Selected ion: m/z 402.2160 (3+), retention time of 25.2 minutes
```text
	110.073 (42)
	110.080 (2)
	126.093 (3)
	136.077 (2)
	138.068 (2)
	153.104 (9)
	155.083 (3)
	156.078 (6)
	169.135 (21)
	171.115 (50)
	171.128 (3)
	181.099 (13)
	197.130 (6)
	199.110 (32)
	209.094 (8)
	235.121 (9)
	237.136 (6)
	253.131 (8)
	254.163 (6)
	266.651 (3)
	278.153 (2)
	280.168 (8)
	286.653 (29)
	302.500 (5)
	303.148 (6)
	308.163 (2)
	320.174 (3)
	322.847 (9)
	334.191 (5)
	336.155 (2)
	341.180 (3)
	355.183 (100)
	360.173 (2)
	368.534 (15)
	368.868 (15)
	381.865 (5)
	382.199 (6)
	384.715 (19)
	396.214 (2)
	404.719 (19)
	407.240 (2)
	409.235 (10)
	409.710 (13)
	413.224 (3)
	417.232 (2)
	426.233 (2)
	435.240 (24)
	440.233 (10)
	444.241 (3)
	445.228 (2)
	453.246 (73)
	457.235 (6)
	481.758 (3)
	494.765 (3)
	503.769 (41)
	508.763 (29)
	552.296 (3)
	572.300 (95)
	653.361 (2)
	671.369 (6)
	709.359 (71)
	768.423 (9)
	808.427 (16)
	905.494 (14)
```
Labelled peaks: y1 +H (156.078), y2 +P (253.131), y3 +R (409.235), y4 +Y (572.300), y4 2+ (286.653), y5 +H (709.359), y5 2+ (355.183), y6 +V (808.427), y6 2+ (404.719), y7 2+ +P (453.246), y7 3+ (302.500), y8 2+ +T (503.769), y9 2+ +P (552.296), y9 3+ (368.534), b2 +TP (199.110), y1-H2O (138.068), y2-H2O (235.121), y8-H2O 2+ (494.765), b2-H2O (181.099), a2 (171.115), prec-H2O 3+ (396.214), int PV-CO (169.135), int PV (197.130), int VH (237.136), int RP (254.163), int YR (320.174), int PVH (334.191), int YRP (417.232), int TPVH (435.240), int HYR (457.235), int PVHYR (653.361), Imm-H (110.073), Imm-Y (136.077), y9 3+ isotope (368.868)
Candidates: {"TPTPVHYRPH": "99%"}
Modifications: none
Formula: C55H81N17O14
Calculated mass: 1203.6149 Da
Bond coverage: 9 of 9
Protein match: Large ribosomal subunit protein bL28m (MRPL28, Q13084)
Protein positions: 37-46
Organism: Homo sapiens
Measured neutral mass: 1203.626 Da
Order not fixed by the main ion series: none

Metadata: Sample species: Homo sapiens. Peptides were fragmented with HCD.